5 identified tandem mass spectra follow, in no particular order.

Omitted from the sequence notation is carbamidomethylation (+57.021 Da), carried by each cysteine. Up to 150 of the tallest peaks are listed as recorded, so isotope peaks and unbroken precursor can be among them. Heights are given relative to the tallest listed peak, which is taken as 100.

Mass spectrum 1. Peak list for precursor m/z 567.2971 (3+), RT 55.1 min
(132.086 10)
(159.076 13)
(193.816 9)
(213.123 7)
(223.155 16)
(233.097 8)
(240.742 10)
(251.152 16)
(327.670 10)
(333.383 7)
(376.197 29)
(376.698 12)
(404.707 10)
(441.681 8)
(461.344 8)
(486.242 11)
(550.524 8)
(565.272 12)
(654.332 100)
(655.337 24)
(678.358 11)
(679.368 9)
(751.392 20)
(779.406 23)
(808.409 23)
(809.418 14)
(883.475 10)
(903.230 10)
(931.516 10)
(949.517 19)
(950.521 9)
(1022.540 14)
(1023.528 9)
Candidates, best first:
1) DALQHITIGPPAHSRS	probable, 90%
Ions assigned: 486.242 -> y4; 654.332 -> y6; 327.670 -> y6^2; 751.392 -> y7; 376.197 -> y7^2; 808.409 -> y8; 404.707 -> y8^2; 1022.540 -> y10; 565.272 -> b5; 678.358 -> b6; 779.406 -> b7; 949.517 -> b9; 159.076 -> a2; 223.155 -> internal HI-28; 251.152 -> internal HI; 376.698 -> y7^2 iso1; 655.337 -> y6 iso1; 679.368 -> b6 iso1; 809.418 -> y8 iso1; 950.521 -> b9 iso1

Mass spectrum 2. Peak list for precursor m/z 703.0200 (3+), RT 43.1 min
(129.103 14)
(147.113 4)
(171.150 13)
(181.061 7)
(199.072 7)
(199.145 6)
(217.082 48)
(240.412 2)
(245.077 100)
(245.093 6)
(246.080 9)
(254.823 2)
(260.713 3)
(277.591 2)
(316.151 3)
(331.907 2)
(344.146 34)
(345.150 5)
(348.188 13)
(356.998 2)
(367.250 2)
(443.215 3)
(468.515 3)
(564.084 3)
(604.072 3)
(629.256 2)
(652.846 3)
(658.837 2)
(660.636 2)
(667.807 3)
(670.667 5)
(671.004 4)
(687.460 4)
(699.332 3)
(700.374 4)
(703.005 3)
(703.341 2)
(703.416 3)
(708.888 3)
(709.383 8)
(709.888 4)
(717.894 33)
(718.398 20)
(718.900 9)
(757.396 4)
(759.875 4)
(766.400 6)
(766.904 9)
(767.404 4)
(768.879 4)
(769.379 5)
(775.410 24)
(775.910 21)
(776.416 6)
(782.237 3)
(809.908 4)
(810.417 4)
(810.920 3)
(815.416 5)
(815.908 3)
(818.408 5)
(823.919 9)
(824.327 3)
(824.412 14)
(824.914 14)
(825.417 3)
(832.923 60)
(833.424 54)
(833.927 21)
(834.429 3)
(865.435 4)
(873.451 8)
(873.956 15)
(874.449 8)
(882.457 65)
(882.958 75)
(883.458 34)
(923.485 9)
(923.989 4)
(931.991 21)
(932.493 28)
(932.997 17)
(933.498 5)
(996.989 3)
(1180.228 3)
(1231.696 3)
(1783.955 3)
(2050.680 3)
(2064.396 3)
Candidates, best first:
1) DEVVDDGFQEVRNKKNSK	probable, 90%
Ions assigned: 147.113 -> y1; 348.188 -> y3; 717.894 -> y12^2; 775.410 -> y13^2; 832.923 -> y14^2; 882.457 -> y15^2; 931.991 -> y16^2; 245.077 -> b2; 344.146 -> b3; 443.215 -> b4; 129.103 -> y1-18; 708.888 -> y12-18^2; 709.383 -> y12-17^2; 766.400 -> y13-18^2; 823.919 -> y14-18^2; 824.412 -> y14-17^2; 873.451 -> y15-18^2; 923.485 -> y16-17^2; 217.082 -> a2; 316.151 -> a3; 171.150 -> internal VV-28; 199.145 -> internal VV; 246.080 -> b2 iso1; 345.150 -> b3 iso1; 709.888 -> y12-17^2 iso1; 718.398 -> y12^2 iso1; 718.900 -> y12^2 iso2; 766.904 -> y13-18^2 iso1; 767.404 -> y13-18^2 iso2; 775.910 -> y13^2 iso1; 776.416 -> y13^2 iso2; 824.914 -> y14-17^2 iso1; 825.417 -> y14-17^2 iso2; 833.424 -> y14^2 iso1; 833.927 -> y14^2 iso2; 834.429 -> y14^2 iso3; 873.956 -> y15-18^2 iso1; 882.958 -> y15^2 iso1; 883.458 -> y15^2 iso2; 923.989 -> y16-17^2 iso1; 932.493 -> y16^2 iso1; 932.997 -> y16^2 iso2; 933.498 -> y16^2 iso3

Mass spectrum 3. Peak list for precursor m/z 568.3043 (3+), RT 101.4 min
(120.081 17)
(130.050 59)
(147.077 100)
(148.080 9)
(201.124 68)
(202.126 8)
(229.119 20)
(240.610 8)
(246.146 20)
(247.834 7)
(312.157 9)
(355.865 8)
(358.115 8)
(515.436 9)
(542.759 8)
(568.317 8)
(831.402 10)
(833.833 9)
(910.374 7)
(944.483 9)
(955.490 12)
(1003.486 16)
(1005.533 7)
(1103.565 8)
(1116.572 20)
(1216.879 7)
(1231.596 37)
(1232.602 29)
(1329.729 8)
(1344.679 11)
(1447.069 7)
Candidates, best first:
1) DLTAPRATEFELLVQ	probable, 90%
Ions assigned: 147.077 -> y1; 246.146 -> y2; 229.119 -> b2; 955.490 -> b9; 1231.596 -> b11; 1344.679 -> b12; 130.050 -> y1-17; 312.157 -> b3-18; 201.124 -> a2; 120.081 -> imm F; 148.080 -> y1 iso1; 202.126 -> a2 iso1; 1232.602 -> b11 iso1

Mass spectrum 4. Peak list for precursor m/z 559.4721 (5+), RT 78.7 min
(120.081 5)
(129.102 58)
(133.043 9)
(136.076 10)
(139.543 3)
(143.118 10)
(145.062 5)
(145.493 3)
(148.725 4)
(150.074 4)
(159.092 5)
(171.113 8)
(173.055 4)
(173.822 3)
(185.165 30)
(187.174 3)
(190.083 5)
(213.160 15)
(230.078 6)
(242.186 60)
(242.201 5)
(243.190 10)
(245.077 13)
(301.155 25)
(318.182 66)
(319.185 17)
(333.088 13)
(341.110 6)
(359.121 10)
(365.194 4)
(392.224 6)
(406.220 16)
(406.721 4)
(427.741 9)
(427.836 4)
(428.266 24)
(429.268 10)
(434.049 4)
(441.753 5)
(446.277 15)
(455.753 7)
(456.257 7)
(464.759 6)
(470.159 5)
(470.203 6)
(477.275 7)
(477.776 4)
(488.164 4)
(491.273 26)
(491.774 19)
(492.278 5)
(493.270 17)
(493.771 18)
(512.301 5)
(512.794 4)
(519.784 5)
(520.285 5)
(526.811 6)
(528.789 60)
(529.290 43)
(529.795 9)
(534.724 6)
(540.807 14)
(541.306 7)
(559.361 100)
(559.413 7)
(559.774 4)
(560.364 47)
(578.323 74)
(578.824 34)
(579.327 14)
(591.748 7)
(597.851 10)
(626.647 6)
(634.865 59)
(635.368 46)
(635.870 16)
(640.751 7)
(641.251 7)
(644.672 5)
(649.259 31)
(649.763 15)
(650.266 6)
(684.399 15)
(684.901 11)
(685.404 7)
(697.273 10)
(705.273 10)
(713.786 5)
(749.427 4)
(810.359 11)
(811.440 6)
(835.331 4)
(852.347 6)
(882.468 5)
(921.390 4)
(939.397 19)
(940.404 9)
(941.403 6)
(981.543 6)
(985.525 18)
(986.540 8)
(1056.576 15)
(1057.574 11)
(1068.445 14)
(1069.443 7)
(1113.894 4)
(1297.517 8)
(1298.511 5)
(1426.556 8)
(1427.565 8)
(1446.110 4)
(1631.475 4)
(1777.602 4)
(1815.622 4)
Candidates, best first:
1) DGCLNHIEENDEVLVAGFGRKGHAVG	confident, 99%
Ions assigned: 464.759 -> y9^2; 985.525 -> y10; 493.270 -> y10^2; 1056.576 -> y11; 528.789 -> y11^2; 578.323 -> y12^2; 634.865 -> y13^2; 684.399 -> y14^2; 173.055 -> b2; 333.088 -> b3; 697.273 -> b6; 810.359 -> b7; 939.397 -> b8; 470.203 -> b8^2; 1068.445 -> b9; 534.724 -> b9^2; 591.748 -> b10^2; 1297.517 -> b11; 649.259 -> b11^2; 1426.556 -> b12; 713.786 -> b12^2; 365.194 -> y4-18; 921.390 -> b8-18; 640.751 -> b11-17^2; 705.273 -> b12-17^2; 145.062 -> a2; 143.118 -> internal VA-28; 171.113 -> internal VA; 185.165 -> internal VL-28; 213.160 -> internal VL; 230.078 -> internal ND; 245.077 -> internal DE; 341.110 -> internal END-18; 359.121 -> internal END; 488.164 -> internal EEND; 120.081 -> imm F; 133.043 -> imm C(cam); 493.771 -> y10^2 iso1; 529.290 -> y11^2 iso1; 529.795 -> y11^2 iso2; 578.824 -> y12^2 iso1; 579.327 -> y12^2 iso2; 635.368 -> y13^2 iso1; 635.870 -> y13^2 iso2; 641.251 -> b11-17^2 iso1; 649.763 -> b11^2 iso1; 650.266 -> b11^2 iso2; 684.901 -> y14^2 iso1; 685.404 -> y14^2 iso2; 940.404 -> b8 iso1; 941.403 -> b8 iso2; 1057.574 -> y11 iso1; 1069.443 -> b9 iso1; 1298.511 -> b11 iso1; 1427.565 -> b12 iso1

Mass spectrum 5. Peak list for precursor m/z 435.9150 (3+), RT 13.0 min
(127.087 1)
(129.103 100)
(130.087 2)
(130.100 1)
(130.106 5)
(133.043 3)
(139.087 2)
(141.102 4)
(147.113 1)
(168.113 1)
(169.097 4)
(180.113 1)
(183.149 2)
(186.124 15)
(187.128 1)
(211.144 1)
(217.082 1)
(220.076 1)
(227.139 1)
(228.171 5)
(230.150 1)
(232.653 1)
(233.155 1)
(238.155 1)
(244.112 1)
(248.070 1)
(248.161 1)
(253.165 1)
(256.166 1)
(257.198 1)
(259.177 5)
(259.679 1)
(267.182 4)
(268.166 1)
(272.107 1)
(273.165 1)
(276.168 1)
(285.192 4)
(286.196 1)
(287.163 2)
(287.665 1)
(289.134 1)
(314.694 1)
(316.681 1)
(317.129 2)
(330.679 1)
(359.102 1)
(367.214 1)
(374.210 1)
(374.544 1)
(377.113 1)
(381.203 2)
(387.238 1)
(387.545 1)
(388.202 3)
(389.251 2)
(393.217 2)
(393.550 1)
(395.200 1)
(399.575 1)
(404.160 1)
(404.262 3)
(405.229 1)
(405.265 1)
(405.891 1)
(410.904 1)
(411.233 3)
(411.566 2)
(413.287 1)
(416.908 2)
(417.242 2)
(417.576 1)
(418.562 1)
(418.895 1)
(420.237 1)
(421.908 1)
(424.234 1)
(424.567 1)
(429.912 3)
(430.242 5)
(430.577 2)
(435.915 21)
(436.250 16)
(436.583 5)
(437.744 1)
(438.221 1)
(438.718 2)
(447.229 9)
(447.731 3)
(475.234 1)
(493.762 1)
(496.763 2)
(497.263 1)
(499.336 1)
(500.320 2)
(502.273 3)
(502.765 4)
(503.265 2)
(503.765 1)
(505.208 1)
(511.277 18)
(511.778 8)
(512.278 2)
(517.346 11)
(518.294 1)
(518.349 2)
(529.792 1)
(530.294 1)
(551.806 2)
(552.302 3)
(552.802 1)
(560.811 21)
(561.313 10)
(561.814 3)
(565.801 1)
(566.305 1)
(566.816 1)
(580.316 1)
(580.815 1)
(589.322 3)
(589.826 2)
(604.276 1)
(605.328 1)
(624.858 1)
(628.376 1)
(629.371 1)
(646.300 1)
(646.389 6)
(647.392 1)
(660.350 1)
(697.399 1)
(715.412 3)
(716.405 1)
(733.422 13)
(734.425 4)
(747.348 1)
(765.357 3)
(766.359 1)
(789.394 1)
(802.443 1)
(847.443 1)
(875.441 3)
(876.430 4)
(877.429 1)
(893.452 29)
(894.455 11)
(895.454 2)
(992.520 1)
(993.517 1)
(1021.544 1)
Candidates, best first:
1) GKVKCSELRTK	confident, 99%
Ions assigned: 147.113 -> y1; 248.161 -> y2; 404.262 -> y3; 517.346 -> y4; 259.177 -> y4^2; 646.389 -> y5; 733.422 -> y6; 367.214 -> y6^2; 893.452 -> y7; 447.229 -> y7^2; 1021.544 -> y8; 511.277 -> y8^2; 560.811 -> y9^2; 374.210 -> y9^3; 624.858 -> y10^2; 416.908 -> y10^3; 186.124 -> b2; 285.192 -> b3; 413.287 -> b4; 287.163 -> b5^2; 660.350 -> b6; 330.679 -> b6^2; 789.394 -> b7; 395.200 -> b7^2; 529.792 -> b9^2; 580.316 -> b10^2; 129.103 -> y1-18; 130.087 -> y1-17; 230.150 -> y2-18; 387.238 -> y3-17; 499.336 -> y4-18; 500.320 -> y4-17; 628.376 -> y5-18; 314.694 -> y5-18^2; 715.412 -> y6-18; 875.441 -> y7-18; 876.430 -> y7-17; 438.221 -> y7-18^2; 438.718 -> y7-17^2; 502.273 -> y8-18^2; 502.765 -> y8-17^2; 551.806 -> y9-18^2; 552.302 -> y9-17^2; 168.113 -> b2-18; 169.097 -> b2-17; 267.182 -> b3-18; 268.166 -> b3-17; 257.198 -> a3; 429.912 -> parent-18^3; 430.242 -> parent-17^3; 435.915 -> parent^3; 217.082 -> internal SE; 220.076 -> internal CS-28; 228.171 -> internal KV; 248.070 -> internal CS; 289.134 -> internal KC; 359.102 -> internal CSE-18; 377.113 -> internal CSE; 388.202 -> internal VKC; 475.234 -> internal VKCS; 505.208 -> internal KCSE; 133.043 -> imm C(cam); 130.106 -> y1-18 iso1; 187.128 -> b2 iso1; 259.679 -> y4^2 iso1; 286.196 -> b3 iso1; 287.665 -> b5^2 iso1; 405.265 -> y3 iso1; 417.242 -> y10^3 iso1; 417.576 -> y10^3 iso2; 430.577 -> parent-17^3 iso1; 436.250 -> parent^3 iso1; 436.583 -> parent^3 iso2; 447.731 -> y7^2 iso1; 503.265 -> y8-17^2 iso1; 503.765 -> y8-17^2 iso2; 511.778 -> y8^2 iso1; 512.278 -> y8^2 iso2; 518.349 -> y4 iso1; 530.294 -> b9^2 iso1; 552.802 -> y9-17^2 iso1; 561.313 -> y9^2 iso1; 561.814 -> y9^2 iso2; 580.815 -> b10^2 iso1; 647.392 -> y5 iso1; 734.425 -> y6 iso1; 877.429 -> y7-17 iso1; 894.455 -> y7 iso1; 895.454 -> y7 iso2

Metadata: This sample is of Trichoplusia ni origin. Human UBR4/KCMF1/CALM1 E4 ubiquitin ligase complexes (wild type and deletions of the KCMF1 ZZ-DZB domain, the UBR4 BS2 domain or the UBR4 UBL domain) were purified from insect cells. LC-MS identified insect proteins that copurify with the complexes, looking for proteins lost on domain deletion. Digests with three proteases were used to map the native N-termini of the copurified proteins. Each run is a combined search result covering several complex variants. Sample details: strain: High Five cells; material: purified recombinant human UBR4/KCMF1/CALM1 complex with copurified insect proteins; extract: HisTrap affinity and size-exclusion purification. Protease used: Asp-N. These are HCD spectra acquired on Orbitrap Exploris 480.